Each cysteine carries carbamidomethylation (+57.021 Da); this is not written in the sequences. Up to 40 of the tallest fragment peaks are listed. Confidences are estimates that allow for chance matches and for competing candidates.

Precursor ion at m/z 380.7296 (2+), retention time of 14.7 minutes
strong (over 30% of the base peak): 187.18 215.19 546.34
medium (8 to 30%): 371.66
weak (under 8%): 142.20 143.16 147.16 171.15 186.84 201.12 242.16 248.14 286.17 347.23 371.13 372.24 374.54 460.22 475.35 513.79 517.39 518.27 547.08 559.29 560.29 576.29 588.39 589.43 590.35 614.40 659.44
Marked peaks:
475.35: y4
546.34: y5 +A
215.19: b2 +TI
187.18: a2
371.66: precursor-H2O^2
Sequence: TIAQVTK (confidence 0.99)
Calculated monoisotopic mass: 759.4491 Da
Error: -5.8 ppm
Share of listed intensity explained: 82%
Backbone bonds with an ion: 2 of 6
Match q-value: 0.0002
Protein: Major facilitator superfamily (MFS) profile domain-containing protein (AB1Y20_015882, A0AB34K1R0)
Location: 465-471
Observed mass: 759.445 Da
Residues the ladder does not order: T1-I2, Q4-K7

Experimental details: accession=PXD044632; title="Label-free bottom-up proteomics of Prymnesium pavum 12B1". Origin (species): Prymnesium parvum. The sample: strain: 12B1; material: lyophilized cell pellet; extract: tryptic peptides (urea/SDS lysate). Proteolysis was carried out with trypsin. Acquisition: CID on Orbitrap Fusion. Expect fragment mass errors of up to 0.5 m/z.